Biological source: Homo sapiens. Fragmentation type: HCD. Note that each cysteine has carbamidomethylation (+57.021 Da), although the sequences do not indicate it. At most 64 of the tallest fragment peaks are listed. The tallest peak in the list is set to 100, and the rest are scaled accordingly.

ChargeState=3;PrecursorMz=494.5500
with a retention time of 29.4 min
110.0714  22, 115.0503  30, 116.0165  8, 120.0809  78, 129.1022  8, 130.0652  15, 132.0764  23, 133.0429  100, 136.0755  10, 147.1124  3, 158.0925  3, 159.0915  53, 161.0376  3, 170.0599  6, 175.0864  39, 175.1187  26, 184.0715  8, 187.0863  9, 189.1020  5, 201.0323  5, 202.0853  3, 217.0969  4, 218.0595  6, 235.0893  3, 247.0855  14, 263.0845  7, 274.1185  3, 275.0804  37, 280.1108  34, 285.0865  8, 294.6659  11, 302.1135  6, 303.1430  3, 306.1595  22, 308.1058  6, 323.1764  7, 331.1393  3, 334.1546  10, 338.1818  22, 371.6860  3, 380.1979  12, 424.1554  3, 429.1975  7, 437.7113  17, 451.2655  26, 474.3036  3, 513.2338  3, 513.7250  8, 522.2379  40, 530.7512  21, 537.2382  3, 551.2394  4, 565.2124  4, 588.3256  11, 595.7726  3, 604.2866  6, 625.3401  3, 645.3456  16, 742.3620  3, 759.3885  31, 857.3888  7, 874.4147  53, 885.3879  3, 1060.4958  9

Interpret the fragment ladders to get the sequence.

The neutral mass is 1480.628 Da for the 3+ precursor at m/z 494.5500.

From a start of water plus a proton (19.018), the y ions read from the C-terminal end:
y1 175.1187: +156.1009 = R
y2 338.1818: +163.0631 = Y
y3 451.2655: +113.0837 = L/I
y4 588.3256: +137.0601 = H
y5 645.3456: +57.0200 = G
y6 759.3885: +114.0429 = N
y7 874.4147: +115.0262 = D
y8 1060.4958: +186.0811 = W
Taking the last y ion from MH+ leaves 421.14 = residues left unassigned

The b ladder begins at 1.007 (a proton) and is read from the N-terminus:
b ion 115.0503: +114.0430 = maybe N, or G + G
b ion 275.0804: +160.0301 = C(+57.02)

b 275.0804 plus y 1060.4958 differs from the neutral mass plus two protons by 147.07 = F

Together the steps give {114.0430}CFWDNGHLYR, with each open stretch written as its mass. Read L as L or I.

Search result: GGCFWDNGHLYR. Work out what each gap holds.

The gap of 114.0430 is GG, calculated 114.043.
Calculated mass 1480.631 Da; observed 1480.628 Da.

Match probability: 99%
Assigned peaks: 110.0714 (imm(H)), 115.0503 (b2), 120.0809 (imm(F)), 133.0429 (imm(C(cam))), 136.0755 (imm(Y)), 158.0925 (y1-17), 159.0915 (imm(W)), 175.1187 (y1), 218.0595 (int(GC)), 247.0855 (a3), 274.1185 (int(WD-28)), 275.0804 (b3), 280.1108 (int(CF-28)), 294.6659 (y4^2), 302.1135 (int(WD)), 306.1595 (int(FW-28)), 308.1058 (int(CF)), 323.1764 (y5^2), 334.1546 (int(FW)), 338.1818 (y2), 371.6860 (y6-17^2), 380.1979 (y6^2), 424.1554 (int(DNGH)), 429.1975 (y7-17^2), 437.7113 (y7^2), 451.2655 (y3), 522.2379 (y8-17^2), 530.7512 (y8^2), 588.3256 (y4), 595.7726 (y9-17^2), 604.2866 (y9^2), 645.3456 (y5), 742.3620 (y6-17), 759.3885 (y6), 857.3888 (y7-17), 874.4147 (y7), 1060.4958 (y8)